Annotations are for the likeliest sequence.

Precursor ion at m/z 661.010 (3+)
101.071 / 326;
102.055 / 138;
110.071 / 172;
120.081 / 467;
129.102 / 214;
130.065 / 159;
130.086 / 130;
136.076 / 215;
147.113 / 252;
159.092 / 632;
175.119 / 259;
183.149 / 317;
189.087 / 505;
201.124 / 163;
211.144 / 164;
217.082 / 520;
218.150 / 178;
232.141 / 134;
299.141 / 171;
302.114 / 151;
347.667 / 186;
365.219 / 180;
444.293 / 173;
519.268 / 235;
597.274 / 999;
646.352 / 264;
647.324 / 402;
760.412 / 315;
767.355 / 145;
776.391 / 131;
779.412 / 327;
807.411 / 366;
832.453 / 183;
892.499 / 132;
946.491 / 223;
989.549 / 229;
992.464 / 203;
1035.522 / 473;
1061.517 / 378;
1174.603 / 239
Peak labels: 101.071 -> Q immonium; 159.092 -> W immonium; 175.119 -> y1+; 183.149 -> int. PL-CO; 211.144 -> int. PL; 232.141 -> y2+; 299.141 -> b5++; 302.114 -> int. DW; 347.667 -> b6++; 519.268 -> y4+; 597.274 -> b5+; 647.324 -> y5+; 760.412 -> y6+; 779.412 -> a7+; 807.411 -> b7+; 946.491 -> y7+; 1035.522 -> b9+; 1061.517 -> y8+; 1174.603 -> y9+
Best match: RPNDNPLIDWLQTWGR - 65%; or RPNDNPLLDWLQTWGR - 35%
The sequence fits with Ile and with Leu.
Precursor neutral mass: 1980.008 Da

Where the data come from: Peptides were generated by digestion with trypsin. Fragment ions were generated by HCD.